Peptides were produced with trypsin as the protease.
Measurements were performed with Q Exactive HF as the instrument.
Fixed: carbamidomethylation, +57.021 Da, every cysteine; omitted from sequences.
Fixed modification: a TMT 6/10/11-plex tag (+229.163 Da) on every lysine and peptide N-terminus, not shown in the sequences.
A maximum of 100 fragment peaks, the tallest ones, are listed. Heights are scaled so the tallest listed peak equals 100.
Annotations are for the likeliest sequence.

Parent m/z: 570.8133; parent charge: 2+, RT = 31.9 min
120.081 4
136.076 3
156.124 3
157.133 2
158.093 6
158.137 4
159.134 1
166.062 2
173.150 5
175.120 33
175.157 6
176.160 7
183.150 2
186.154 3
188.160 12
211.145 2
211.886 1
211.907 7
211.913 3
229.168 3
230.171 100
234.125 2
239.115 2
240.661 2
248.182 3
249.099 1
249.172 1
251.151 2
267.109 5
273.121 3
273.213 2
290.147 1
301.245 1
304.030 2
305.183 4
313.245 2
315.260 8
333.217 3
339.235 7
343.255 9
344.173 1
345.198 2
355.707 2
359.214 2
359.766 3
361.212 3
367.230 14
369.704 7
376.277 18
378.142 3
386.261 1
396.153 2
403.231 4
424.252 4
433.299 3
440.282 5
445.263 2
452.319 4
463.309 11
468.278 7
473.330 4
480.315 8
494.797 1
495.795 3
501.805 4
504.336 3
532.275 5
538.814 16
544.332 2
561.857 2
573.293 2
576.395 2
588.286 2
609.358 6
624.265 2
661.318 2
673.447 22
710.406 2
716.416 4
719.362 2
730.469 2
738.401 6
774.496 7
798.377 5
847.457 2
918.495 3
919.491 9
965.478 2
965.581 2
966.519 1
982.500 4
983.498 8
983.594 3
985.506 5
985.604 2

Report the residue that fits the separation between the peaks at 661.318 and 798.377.
Observed difference: 137.059. Matching residue: histidine (H). Residue mass: 137.059.

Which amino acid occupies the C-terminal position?
Arginine, symbol R.

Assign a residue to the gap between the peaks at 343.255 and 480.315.
Gap 137.060: histidine (H), residue mass 137.059.

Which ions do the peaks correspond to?
- 175.12: y1 +R
- 290.15: y2 +D
- 403.23: y3 +I
- 532.28: y4 +E
- 661.32: y5 +E
- 798.38: y6 +H
- 343.26: b1 +L
- 480.32: b2 +H
- 609.36: b3 +E
- 738.40: b4 +E
- 369.70: b4++
- 966.52: b6 +ID
- 158.09: y1-NH3
- 273.12: y2-NH3
- 315.26: a1
- 452.32: a2
- 710.41: a4
- 378.14: internal-HEE-H2O
- 396.15: internal-HEE
- 230.17: tag ion

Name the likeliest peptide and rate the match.
LHEEIDR
ID confidence: 99%

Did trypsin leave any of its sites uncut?
None were missed.

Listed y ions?
y1, y2, y3, y4, y5 and y6.